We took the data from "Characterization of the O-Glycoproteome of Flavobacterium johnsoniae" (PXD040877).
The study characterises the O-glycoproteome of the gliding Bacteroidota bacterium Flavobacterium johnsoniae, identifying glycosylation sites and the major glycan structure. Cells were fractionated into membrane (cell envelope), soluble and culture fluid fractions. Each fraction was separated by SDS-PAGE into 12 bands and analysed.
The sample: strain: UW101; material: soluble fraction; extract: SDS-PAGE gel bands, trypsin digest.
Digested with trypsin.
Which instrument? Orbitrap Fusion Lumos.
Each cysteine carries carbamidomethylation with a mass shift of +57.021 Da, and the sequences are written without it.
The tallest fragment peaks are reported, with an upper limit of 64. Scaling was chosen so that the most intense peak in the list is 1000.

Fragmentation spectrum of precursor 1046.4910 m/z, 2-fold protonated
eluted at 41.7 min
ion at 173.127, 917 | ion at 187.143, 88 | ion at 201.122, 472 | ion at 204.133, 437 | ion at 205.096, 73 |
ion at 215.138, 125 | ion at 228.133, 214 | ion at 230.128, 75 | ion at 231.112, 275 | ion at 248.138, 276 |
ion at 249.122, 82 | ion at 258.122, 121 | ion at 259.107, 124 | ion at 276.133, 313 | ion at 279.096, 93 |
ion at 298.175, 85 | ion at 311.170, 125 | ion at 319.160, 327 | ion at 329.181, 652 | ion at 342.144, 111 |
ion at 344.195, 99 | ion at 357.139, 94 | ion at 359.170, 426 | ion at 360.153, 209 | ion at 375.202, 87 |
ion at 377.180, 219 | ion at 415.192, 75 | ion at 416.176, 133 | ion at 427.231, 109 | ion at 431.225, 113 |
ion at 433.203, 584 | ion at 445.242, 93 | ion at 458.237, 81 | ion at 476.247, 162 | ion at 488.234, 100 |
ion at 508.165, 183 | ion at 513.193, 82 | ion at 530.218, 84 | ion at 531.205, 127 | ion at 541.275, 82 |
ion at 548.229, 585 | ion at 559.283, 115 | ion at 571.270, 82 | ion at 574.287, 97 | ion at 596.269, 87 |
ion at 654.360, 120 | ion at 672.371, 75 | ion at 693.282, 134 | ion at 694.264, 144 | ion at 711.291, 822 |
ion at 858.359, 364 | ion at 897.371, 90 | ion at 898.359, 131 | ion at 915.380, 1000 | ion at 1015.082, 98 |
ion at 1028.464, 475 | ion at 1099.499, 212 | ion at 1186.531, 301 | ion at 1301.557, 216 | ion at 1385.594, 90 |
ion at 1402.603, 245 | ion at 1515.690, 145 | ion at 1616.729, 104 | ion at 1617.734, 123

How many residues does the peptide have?
19 amino acid residues.

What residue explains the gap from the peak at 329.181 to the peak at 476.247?
Taking the difference yields 147.066, in agreement with phenylalanine (F), residue mass 147.068.

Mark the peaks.
204.133 is y2 +GK; 319.160 is y3 +D; 433.203 is y4 +N; 548.229 is y5 +D; 711.291 is y6 +Y; 858.359 is y7 +F; 915.380 is y8 +G; 1028.464 is y9 +L; 1099.499 is y10 +A; 1186.531 is y11 +S; 1301.557 is y12 +D; 1402.603 is y13 +T; 1515.690 is y14 +L; 1616.729 is y15 +T; 201.122 is b2 +TV; 329.181 is b3 +Q; 476.247 is b4 +F; 415.192 is y4-H2O; 416.176 is y4-NH3; 530.218 is y5-H2O; 531.205 is y5-NH3; 693.282 is y6-H2O; 694.264 is y6-NH3; 897.371 is y8-H2O; 898.359 is y8-NH3; 311.170 is b3-H2O; 458.237 is b4-H2O; 559.283 is b5-H2O; 672.371 is b6-H2O; 173.127 is a2; 187.143 is internal TL-CO; 205.096 is internal GF; 215.138 is internal TL; 228.133 is internal VQ; 231.112 is internal FT-H2O; 248.138 is internal QF-CO; 249.122 is internal FT; 276.133 is internal QF; 279.096 is internal YD; 359.170 is internal QFT-H2O; 375.202 is internal VQF; 377.180 is internal QFT; 508.165 is internal YDND; 1617.734 is y15+i

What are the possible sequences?
TVQFTLTDSALGFYDNDGK
Confidence: confident, 99%

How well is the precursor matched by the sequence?
m/z calculated: 1046.4971. Resulting error: -5.8 ppm.